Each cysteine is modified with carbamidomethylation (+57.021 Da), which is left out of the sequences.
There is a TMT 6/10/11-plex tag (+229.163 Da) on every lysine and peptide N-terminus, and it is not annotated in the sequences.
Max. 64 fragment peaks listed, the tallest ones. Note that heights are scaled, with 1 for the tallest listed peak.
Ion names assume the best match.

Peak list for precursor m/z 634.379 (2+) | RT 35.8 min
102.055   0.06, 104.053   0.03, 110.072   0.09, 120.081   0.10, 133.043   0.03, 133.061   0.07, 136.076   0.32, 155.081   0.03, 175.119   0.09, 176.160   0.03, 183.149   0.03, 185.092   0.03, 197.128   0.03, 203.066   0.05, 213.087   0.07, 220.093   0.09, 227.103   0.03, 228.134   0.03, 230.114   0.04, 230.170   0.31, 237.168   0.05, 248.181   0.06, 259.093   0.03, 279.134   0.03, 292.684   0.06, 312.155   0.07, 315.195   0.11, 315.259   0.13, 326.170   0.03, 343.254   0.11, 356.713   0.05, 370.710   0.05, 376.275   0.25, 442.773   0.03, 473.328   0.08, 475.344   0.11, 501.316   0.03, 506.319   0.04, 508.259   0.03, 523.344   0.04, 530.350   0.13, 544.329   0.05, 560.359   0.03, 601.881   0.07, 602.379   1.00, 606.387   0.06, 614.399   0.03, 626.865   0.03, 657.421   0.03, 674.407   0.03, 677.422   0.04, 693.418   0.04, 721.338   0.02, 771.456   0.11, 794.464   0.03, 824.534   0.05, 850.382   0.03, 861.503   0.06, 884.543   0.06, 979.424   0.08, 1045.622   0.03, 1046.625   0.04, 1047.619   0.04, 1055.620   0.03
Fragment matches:
  376.275 y1 +K
  530.350 y3 +PG
  677.422 y4 +F
  343.254 b1 +I
  861.503 y6-CH4SO
  674.407 b4-CH4SO
  771.456 b5-CH4SO
  315.259 a1
  602.379 precursor-CH4SO^2
  104.053 imm(M)
  120.081 imm(F)
  230.170 whole tag
Putative peptide: IM[Oxidation]TFPGK
How sure: strong
Alternative assignments: -
Molecular formula: C53[13C]8H100N10[15N]2O14S | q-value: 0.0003 | Precursor neutral mass: 1266.743 Da

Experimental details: The sample is from Oceanidesulfovibrio marinus. The sample: run type: fraction series; strain: CS1; material: cells. The peptides come from proteins digested with trypsin. Tandem mass spectra were obtained on Q Exactive Plus by means of HCD fragmentation.